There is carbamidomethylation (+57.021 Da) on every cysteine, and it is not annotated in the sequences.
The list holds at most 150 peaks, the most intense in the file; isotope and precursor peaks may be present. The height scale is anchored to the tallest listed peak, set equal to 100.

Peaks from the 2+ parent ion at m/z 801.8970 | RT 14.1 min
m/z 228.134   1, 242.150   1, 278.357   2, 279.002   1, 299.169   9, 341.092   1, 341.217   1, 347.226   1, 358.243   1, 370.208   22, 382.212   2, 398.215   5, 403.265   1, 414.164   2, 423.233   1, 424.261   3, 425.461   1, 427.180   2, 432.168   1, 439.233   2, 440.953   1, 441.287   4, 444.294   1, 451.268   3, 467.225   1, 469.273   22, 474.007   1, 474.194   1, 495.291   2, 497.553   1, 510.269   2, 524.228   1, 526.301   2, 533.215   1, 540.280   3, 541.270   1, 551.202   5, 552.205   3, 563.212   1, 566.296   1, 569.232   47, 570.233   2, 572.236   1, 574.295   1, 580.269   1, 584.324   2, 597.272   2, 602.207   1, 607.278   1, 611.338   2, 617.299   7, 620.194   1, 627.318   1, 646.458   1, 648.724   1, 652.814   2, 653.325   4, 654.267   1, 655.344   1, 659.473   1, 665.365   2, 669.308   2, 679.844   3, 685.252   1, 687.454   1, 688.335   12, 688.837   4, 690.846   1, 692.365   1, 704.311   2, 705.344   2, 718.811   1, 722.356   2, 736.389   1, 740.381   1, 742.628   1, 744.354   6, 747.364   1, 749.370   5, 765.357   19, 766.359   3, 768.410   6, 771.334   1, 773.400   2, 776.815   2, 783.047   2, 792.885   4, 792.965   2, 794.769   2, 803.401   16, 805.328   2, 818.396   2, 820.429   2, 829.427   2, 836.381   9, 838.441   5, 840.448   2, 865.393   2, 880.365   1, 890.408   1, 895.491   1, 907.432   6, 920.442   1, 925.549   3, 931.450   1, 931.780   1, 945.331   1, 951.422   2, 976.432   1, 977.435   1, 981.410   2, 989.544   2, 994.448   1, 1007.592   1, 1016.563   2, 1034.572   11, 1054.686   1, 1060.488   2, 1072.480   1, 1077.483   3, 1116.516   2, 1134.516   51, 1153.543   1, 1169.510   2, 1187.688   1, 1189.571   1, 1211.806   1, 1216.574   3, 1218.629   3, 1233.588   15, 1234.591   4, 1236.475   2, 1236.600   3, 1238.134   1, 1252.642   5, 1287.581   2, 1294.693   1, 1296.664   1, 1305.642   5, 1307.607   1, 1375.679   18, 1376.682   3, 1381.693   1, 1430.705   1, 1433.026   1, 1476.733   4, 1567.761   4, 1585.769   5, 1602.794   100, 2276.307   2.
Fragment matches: 1602.794 p, 1134.516 y12, 569.232 y5, 469.273 b5, 370.208 b4, 765.357 y7, 1375.679 y15, 1233.588 y13, 688.335 y15^2+, 1034.572 b12, 299.169 b3, 836.381 y8, 617.299 y13^2+, 907.432 y9, 838.441 b10, 1234.591 y13 13C, 688.837 y15^2+ 13C, 792.885 p-H2O^2+, 766.359 y7 13C, 451.268 b5-H2O, 1376.682 y15 13C, 1077.483 y11, 1218.629 b14, 1216.574 y13-NH3, 1287.581 y14-NH3, 414.164 int. PSDN, 570.233 y5 13C, 1116.516 y12-H2O, 820.429 b10-H2O, 526.301 b6, 652.814 y14^2+, 1060.488 y11-NH3, 1016.563 b12-H2O, 890.408 y9-NH3, 1430.705 b16-NH3, 976.432 y10, 242.150 int. AAV, 977.435 y10 13C, 228.134 b2
Match: VQAAVGTS(-h2o)AAPVPSDNH
Chance of being right: 0.55
Runners-up: VQAAVGT(-h2o)SAAPVPSDNH (confidence 0.35)
Protein match: Apolipoprotein E (APOE, P02649)
Neutral mass: 1601.779 Da

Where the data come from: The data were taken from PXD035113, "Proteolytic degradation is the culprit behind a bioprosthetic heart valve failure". Species of origin: Homo sapiens. Digested with trypsin. Note that the instrument was maXis.